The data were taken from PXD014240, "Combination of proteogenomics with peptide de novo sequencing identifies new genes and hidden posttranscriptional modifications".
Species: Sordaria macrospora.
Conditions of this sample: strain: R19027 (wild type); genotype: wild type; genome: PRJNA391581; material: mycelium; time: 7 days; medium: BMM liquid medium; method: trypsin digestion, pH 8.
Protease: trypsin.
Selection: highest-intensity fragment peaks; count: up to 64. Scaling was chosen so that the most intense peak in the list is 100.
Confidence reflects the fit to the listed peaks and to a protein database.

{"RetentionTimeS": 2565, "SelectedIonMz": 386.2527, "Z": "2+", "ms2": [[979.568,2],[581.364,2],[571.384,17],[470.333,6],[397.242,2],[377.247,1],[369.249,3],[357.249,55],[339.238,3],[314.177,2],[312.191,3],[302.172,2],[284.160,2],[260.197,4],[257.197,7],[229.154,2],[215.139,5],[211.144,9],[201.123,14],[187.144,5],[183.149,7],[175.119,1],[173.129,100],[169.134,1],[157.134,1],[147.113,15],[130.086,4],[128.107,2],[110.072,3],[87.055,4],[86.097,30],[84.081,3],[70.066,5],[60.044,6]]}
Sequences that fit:
1) SLTLPLK - 0.98
Calculated mass: 770.4902 Da
Precursor mass error: +0.9 ppm
Share of listed intensity explained: 91%
Cleavages seen: 5 of 6
Species: Sordaria macrospora
Precursor neutral mass: 770.491 Da
Assignments: 60.044 [a1], 70.066 [immonium P], 84.081 [immonium K-NH3], 86.097 [immonium L/I], 130.086 [y1-NH3], 147.113 [y1], 173.129 [a2], 183.149 [internal-LP-CO], 187.144 [internal-LT-CO], 201.123 [b2], 211.144 [internal-LP], 215.139 [internal-LT], 260.197 [y2], 284.160 [b3-H2O], 302.172 [b3], 312.191 [internal-TLP], 339.238 [y3-H2O], 357.249 [y3], 377.247 [p-H2O(2+)], 397.242 [b4-H2O], 470.333 [y4], 571.384 [y5]